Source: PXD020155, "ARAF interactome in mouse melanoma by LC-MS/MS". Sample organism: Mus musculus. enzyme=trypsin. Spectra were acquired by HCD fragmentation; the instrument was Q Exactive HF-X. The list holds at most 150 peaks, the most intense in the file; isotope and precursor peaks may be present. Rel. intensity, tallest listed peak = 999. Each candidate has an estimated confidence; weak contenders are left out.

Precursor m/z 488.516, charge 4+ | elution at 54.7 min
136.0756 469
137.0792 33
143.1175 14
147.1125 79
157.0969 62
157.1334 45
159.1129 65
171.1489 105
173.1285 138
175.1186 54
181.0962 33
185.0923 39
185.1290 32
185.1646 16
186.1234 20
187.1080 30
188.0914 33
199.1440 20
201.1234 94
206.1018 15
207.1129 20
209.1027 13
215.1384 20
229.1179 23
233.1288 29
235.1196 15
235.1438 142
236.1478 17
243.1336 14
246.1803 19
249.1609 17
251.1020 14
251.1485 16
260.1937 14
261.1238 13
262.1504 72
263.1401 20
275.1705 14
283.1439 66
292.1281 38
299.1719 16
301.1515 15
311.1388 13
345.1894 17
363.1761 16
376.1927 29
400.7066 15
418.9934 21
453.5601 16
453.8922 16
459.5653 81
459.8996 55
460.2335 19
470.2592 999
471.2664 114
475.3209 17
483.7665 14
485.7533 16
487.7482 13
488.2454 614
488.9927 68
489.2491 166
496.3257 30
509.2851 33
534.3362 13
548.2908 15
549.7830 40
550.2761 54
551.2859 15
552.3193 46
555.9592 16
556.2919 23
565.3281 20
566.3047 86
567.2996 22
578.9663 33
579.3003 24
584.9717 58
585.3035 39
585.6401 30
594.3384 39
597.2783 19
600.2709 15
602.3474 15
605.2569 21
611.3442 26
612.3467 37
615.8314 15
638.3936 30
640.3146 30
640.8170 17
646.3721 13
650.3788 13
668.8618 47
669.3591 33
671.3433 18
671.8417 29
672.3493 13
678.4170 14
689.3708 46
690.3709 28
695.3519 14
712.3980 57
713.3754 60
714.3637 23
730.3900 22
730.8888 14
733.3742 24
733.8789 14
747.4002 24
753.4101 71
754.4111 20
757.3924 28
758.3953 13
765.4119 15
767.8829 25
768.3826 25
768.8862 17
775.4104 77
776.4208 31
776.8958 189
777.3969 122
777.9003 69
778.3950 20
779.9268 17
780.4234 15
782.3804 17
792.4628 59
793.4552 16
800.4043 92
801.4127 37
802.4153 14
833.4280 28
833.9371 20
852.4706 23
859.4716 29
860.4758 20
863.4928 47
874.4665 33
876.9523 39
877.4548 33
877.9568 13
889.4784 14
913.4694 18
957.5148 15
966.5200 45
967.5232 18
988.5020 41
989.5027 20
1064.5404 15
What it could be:
#1 VVSLSEYRQSLHTYLR, 99%
Matched intensity: 24% | Backbone bonds with an ion: 9 of 15 | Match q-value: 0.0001 | Source protein: Nucleolar protein 56 (Nop56, Q9D6Z1) | Position in protein: 271-286 | Measured neutral mass: 1950.035 Da | Residues whose order the peaks leave open: Y7-Q9, S10-L11, T13-L15
Peak identities: 136.0756 = imm(Y), 137.0792 = imm(Y) M+1, 171.1489 = a2+, 175.1186 = y1+, 199.1440 = b2+, 345.1894 = y5++, 552.3193 = y4+, 555.9592 = y13+++, 556.2919 = y13+++ M+1, 584.9717 = y14+++, 585.3035 = y14+++ M+1, 585.6401 = y14+++ M+2, 668.8618 = y10++, 669.3591 = y10++ M+1, 689.3708 = y5+, 690.3709 = y5+ M+1, 733.3742 = y11++, 733.8789 = y11++ M+1, 767.8829 = y12-H2O++, 768.3826 = y12-H2O++ M+1, 768.8862 = y12-H2O++ M+2, 776.8958 = y12++, 777.3969 = y12++ M+1, 777.9003 = y12++ M+2, 778.3950 = y12++ M+3, 833.4280 = y13++, 833.9371 = y13++ M+1, 876.9523 = y14++, 877.4548 = y14++ M+1, 877.9568 = y14++ M+2, 889.4784 = y7+
Likely also present: SPYQEFTDHLVK/3 at m/z 488.58, with 147.1125 = y1+, 185.0923 = b2+, 246.1803 = y2+, 496.3257 = y4+, 605.2569 = b5+, 712.3980 = y6+, 859.4716 = y7+, 988.5020 = y8+